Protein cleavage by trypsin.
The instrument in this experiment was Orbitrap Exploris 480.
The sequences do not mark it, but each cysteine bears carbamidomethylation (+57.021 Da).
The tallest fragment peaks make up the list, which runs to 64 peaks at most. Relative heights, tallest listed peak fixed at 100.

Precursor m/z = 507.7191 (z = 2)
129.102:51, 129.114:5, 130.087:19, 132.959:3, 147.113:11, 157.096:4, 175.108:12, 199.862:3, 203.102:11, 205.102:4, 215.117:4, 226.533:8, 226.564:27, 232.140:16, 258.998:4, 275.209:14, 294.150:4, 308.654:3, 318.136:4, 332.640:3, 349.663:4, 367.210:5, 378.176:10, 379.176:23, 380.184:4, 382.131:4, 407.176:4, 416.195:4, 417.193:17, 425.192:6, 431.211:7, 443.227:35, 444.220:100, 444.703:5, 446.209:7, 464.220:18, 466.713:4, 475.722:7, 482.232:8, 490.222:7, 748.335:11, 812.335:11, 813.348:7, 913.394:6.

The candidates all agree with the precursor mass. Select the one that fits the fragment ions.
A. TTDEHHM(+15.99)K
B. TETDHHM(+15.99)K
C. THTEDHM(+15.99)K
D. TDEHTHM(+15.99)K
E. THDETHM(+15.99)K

Candidate A: TTDEHHM(+15.99)K. Matches (b and y ions) = 7 for A, 4 for B, 4 for C, 4 for D and 4 for E.

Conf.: high, 99%
Interpreted peaks:
| m/z | ion |
|---|---|
| 147.113 | y1 |
| 294.150 | y2 |
| 431.211 | y3 |
| 812.335 | y6 |
| 913.394 | y7 |
| 203.102 | b2 |
| 318.136 | b3 |
| 129.102 | y1-H2O |
| 130.087 | y1-NH3 |
| 367.210 | y3-CH4SO |
| 175.108 | a2 |
| 475.722 | parent-CH4SO^2 |